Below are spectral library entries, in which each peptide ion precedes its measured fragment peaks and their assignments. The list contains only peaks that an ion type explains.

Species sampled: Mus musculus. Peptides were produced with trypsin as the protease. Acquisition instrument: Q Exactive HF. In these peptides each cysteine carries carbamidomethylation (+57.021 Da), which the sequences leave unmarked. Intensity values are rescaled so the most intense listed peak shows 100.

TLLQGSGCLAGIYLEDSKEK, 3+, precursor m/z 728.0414
101.07 8 imm(Q)
102.06 7 imm(E)
129.10 4 y1-H2O+
133.04 3 imm(C(cam))
136.08 19 imm(Y)
147.11 3 y1+
186.09 3 QG internal
187.14 100 a2+
215.14 77 b2+
218.06 2 GC internal
242.15 15 LQ internal
258.14 2 y2-H2O+
276.15 3 y2+
305.09 3 SGC internal
328.22 11 b3+
330.14 4 QGSG internal
362.11 3 GSGC internal
404.25 3 y3+
456.28 3 b4+
460.20 1 EDSK internal
491.28 14 y4+
506.25 3 y8++
591.31 3 y10++
606.31 11 y5+
626.82 2 y11++
683.37 2 y12++
717.34 3 y6-H2O+
735.35 18 y6+
791.89 3 y14++
817.39 2 b8+
835.40 3 y15++
848.44 19 y7+
863.92 18 y16++
918.94 11 y17-H2O++
919.44 20 y17-NH3++
927.95 7 y17++
930.47 1 b9+
984.49 9 y18++
984.99 13 y18++ isotope
993.49 2 y8-H2O+
1011.50 37 y8+
1058.52 3 b11+
1124.58 6 y9+
1181.60 33 y10+
1252.64 20 y11+
1365.73 8 y12+
1582.76 1 y14+
1726.82 3 y16+
Chance of being right: 99%

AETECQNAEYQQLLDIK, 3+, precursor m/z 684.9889
101.07 13 imm(Q)
102.06 43 imm(E)
129.10 30 y1-H2O+
130.09 14 y1-NH3+
136.08 100 imm(Y)
147.11 43 y1+
173.09 21 a2+
201.09 48 b2+
260.20 44 y2+
342.20 11 LLD internal
375.22 12 y3+
488.31 15 y4+
601.39 23 y5+
729.45 17 y6+
1020.56 39 y8+
Chance of being right: 99%

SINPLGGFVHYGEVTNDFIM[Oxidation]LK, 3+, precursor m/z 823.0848
110.07 4 imm(H)
120.08 18 imm(F)
136.08 10 imm(Y)
173.13 100 a2+
201.12 43 b2+
260.20 6 y2+
315.17 16 b3+
325.19 5 INP internal
407.23 10 y3+
472.25 4 PLGGF internal
667.38 3 y5+
791.88 6 y13++
896.45 3 y7+
939.97 11 y17-CH4SO++
971.97 23 y17++
997.50 10 y8+
1028.51 11 y18++
1045.04 5 y19-CH4SO++
1045.54 10 y19-CH4SO++ isotope
1077.04 21 y19++
1077.54 31 y19++ isotope
1134.05 4 y20++
1282.63 10 y11+
Chance of being right: 99%